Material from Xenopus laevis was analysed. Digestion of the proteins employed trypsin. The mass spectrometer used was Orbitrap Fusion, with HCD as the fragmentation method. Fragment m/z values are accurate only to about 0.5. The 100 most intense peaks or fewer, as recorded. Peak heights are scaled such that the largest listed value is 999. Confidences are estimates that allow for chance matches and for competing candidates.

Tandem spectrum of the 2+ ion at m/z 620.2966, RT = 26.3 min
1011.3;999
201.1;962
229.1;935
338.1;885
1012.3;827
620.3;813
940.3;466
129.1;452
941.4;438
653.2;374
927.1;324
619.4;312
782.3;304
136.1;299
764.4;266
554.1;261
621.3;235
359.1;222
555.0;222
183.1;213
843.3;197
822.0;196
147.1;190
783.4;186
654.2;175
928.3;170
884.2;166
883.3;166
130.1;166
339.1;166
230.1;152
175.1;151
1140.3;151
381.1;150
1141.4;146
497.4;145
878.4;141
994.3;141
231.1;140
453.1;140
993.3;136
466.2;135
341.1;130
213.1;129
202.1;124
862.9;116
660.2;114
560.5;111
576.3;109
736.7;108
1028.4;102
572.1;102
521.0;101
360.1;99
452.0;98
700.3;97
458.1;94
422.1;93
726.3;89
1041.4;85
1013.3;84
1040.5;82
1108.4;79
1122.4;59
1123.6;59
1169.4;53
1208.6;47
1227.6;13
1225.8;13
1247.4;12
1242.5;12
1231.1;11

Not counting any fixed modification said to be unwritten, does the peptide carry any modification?
Negative.

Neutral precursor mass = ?
1238.579 Da = 2 × (m/z − 1.00728).

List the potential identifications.
VEAGTEVTDYR (0.99)

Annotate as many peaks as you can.
y9: 1011.3
a2: 201.1
b2: 229.1
y2: 338.1
y8: 940.3
y5: 653.2
y6: 782.3
Y immonium: 136.1
y4: 554.1
y6 M+1: 783.4
y5 M+1: 654.2
y7: 883.3
y1: 175.1
y10: 1140.3
y9-NH3: 994.3
y3: 453.1
b5: 458.1
y10-H2O: 1122.4

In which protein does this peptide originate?
acetyl-CoA carboxylase (acaca.S, A0A1L8H7I7), residues 1412 to 1422; number of other genes with the same peptide: 2.